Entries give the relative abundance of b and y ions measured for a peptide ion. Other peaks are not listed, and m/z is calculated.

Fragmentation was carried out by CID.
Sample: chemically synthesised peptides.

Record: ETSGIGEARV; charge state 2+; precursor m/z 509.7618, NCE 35
- 901.437 (0.7) b9
- 889.474 (0.2) y9
- 788.426 (8.6) y8
- 745.336 (0.4) b8
- 701.394 (3.6) y7
- 674.299 (1.3) b7
- 644.373 (3.8) y6
- 545.257 (0.6) b6
- 531.289 (100.0) y5
- 488.235 (11.1) b5
- 474.267 (7.5) y4
- 451.222 (20.2) b9²⁺
- 445.241 (0.6) y9²⁺
- 394.717 (5.9) y8²⁺
- 375.151 (1.2) b4
- 351.201 (0.7) y7²⁺
- 345.224 (12.8) y3
- 322.690 (0.5) y6²⁺
- 318.130 (0.3) b3
- 274.187 (3.3) y2
- 266.148 (0.5) y5²⁺
- 231.098 (2.6) b2

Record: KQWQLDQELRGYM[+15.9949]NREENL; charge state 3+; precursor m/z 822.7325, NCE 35
- 1667.781 (0.1) y13
- 1545.781 (0.1) b12
- 1539.722 (0.1) y12
- 1410.679 (0.3) y11
- 1382.718 (0.2) b11
- 1325.696 (0.2) b10
- 1297.595 (0.1) y10
- 1169.595 (54.1) b9
- 1169.548 (54.1) y18²⁺
- 1141.494 (3.0) y9
- 1105.518 (100.0) y17²⁺
- 1084.473 (1.3) y8
- 1056.511 (8.1) b8
- 1012.479 (23.3) y16²⁺
- 948.449 (19.7) y15²⁺
- 927.468 (1.6) b7
- 921.409 (1.0) y7
- 891.907 (24.0) y14²⁺
- 846.912 (0.9) b13²⁺
- 834.394 (36.5) y13²⁺
- 799.410 (17.1) b6
- 774.374 (51.0) y6
- 770.365 (6.7) y12²⁺
- 705.843 (29.8) y11²⁺
- 684.383 (4.6) b5
- 663.352 (2.3) b10²⁺
- 660.331 (1.6) y5
- 649.301 (5.4) y10²⁺
- 585.301 (1.2) b9²⁺
- 571.299 (1.4) b4
- 571.251 (1.4) y9²⁺
- 504.230 (0.6) y4
- 464.238 (0.3) b7²⁺
- 461.208 (0.2) y7²⁺
- 443.240 (2.2) b3
- 375.187 (0.7) y3
- 342.695 (0.7) b5²⁺
- 286.153 (0.2) b4²⁺
- 257.161 (1.3) b2
- 246.145 (0.3) y2

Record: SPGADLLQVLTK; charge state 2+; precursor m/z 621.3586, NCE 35
- 1154.678 (2.6) y11
- 1095.604 (6.6) b11
- 1057.625 (49.8) y10
- 1000.604 (16.7) y9
- 994.557 (24.3) b10
- 929.567 (81.9) y8
- 881.473 (19.3) b9
- 814.540 (44.6) y7
- 782.404 (11.8) b8
- 701.456 (69.5) y6
- 654.346 (14.7) b7
- 588.372 (49.2) y5
- 577.843 (100.0) y11²⁺
- 541.262 (15.7) b6
- 529.316 (1.7) y10²⁺
- 500.806 (0.6) y9²⁺
- 465.287 (0.6) y8²⁺
- 460.313 (26.7) y4
- 428.178 (22.4) b5
- 361.245 (22.9) y3
- 351.231 (0.2) y6²⁺
- 313.151 (15.9) b4
- 248.160 (18.9) y2
- 242.114 (13.5) b3
- 185.092 (4.6) b2

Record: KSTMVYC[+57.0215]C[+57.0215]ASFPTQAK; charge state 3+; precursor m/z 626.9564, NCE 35
- 1335.553 (2.7) b11
- 1188.485 (3.7) b10
- 1101.453 (4.8) b9
- 1030.416 (4.3) b8
- 1009.477 (5.0) y9
- 875.883 (4.3) y15²⁺
- 870.385 (5.3) b7
- 866.878 (22.3) b15²⁺
- 849.446 (11.1) y8
- 832.367 (6.2) y14²⁺
- 831.360 (12.0) b14²⁺
- 781.844 (5.1) y13²⁺
- 778.409 (49.4) y7
- 767.330 (6.0) b13²⁺
- 716.807 (6.8) b12²⁺
- 716.323 (6.8) y12²⁺
- 710.354 (13.6) b6
- 691.377 (34.1) y6
- 668.280 (40.2) b11²⁺
- 666.789 (29.7) y11²⁺
- 594.746 (31.1) b10²⁺
- 585.258 (22.1) y10²⁺
- 551.230 (25.8) b9²⁺
- 547.291 (24.5) b5
- 544.309 (100.0) y5
- 515.711 (5.8) b8²⁺
- 505.242 (10.6) y9²⁺
- 448.222 (6.9) b4
- 447.256 (5.8) y4
- 435.696 (5.0) b7²⁺
- 425.227 (4.4) y8²⁺
- 389.708 (2.2) y7²⁺
- 355.681 (4.2) b6²⁺
- 346.208 (9.4) y3
- 346.192 (9.4) y6²⁺
- 317.182 (0.5) b3
- 274.149 (1.8) b5²⁺
- 272.658 (10.7) y5²⁺
- 224.132 (0.5) y4²⁺
- 218.150 (2.6) y2
- 216.134 (1.3) b2

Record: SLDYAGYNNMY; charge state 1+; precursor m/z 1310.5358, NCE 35
- 1223.504 (0.2) y10
- 1129.462 (100.0) b10
- 1110.420 (9.1) y9
- 998.421 (12.9) b9
- 995.393 (9.5) y8
- 884.378 (9.9) b8
- 832.329 (11.6) y7
- 770.336 (13.1) b7
- 761.292 (9.0) y6
- 704.271 (4.1) y5
- 607.272 (2.1) b6
- 550.251 (1.6) b5
- 541.208 (2.4) y4
- 479.214 (0.6) b4
- 427.165 (1.6) y3

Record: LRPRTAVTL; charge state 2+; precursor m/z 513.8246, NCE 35
- 913.558 (0.2) y8
- 895.547 (0.1) b8
- 794.500 (0.4) b7
- 757.457 (37.1) y7
- 695.431 (0.4) b6
- 660.404 (0.3) y6
- 624.394 (0.2) b5
- 523.346 (1.1) b4
- 504.303 (11.4) y5
- 457.283 (100.0) y8²⁺
- 448.277 (12.9) b8²⁺
- 403.255 (0.3) y4
- 397.753 (4.8) b7²⁺
- 379.232 (0.3) y7²⁺
- 367.245 (0.2) b3
- 348.219 (2.2) b6²⁺
- 332.218 (0.4) y3
- 330.706 (0.8) y6²⁺
- 312.701 (1.9) b5²⁺
- 270.192 (8.5) b2
- 262.177 (1.4) b4²⁺
- 233.150 (6.9) y2